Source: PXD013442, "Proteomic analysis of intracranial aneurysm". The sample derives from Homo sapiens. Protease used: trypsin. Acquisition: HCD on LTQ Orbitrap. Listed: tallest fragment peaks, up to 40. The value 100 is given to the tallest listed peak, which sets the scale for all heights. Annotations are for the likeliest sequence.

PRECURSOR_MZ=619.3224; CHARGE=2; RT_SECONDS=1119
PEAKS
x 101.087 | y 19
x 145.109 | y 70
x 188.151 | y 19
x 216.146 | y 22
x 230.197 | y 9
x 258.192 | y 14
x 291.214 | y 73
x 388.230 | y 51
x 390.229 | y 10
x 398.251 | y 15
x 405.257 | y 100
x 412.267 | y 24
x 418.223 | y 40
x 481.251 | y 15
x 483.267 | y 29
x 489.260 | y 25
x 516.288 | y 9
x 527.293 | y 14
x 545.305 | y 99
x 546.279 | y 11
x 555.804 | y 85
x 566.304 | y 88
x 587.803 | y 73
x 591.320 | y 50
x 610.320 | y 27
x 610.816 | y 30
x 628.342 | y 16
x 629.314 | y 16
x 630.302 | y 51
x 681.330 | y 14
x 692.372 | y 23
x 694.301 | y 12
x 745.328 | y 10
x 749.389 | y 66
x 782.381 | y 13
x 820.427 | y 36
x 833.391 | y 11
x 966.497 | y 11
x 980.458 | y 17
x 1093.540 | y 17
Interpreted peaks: 145.11 [whole tag] | 230.20 [a1] | 258.19 [b1] | 291.21 [y1] | 388.23 [y2-NH3] | 390.23 [a2] | 405.26 [y2] | 418.22 [b2] | 489.26 [b3] | 516.29 [y3-H2O] | 546.28 [b4] | 591.32 [y4] | 610.32 [precursor-H2O²⁺] | 610.82 [precursor-NH3²⁺] | 629.31 [b5-H2O] | 692.37 [y5] | 749.39 [y6] | 820.43 [y7] | 833.39 [b7] | 980.46 [y8]
Suggested sequence: [iTRAQ4plex]-LC[Carbamidomethyl]AGTGENK[iTRAQ4plex]
Confidence in the match: 0.99
Also possible: nothing close
Modifications: an iTRAQ 4-plex tag on the N-terminus, carbamidomethylation on C2 and an iTRAQ 4-plex tag on K9
Chemical formula: C45[13C]6H88N14[15N]2O17S
Monoisotopic mass: 1236.6376 Da
Error: -5.9 ppm
Matched intensity: 52%
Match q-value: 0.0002
Protein's organism: Homo sapiens
Observed mass: 1236.630 Da
Order taken from the database: G6-E7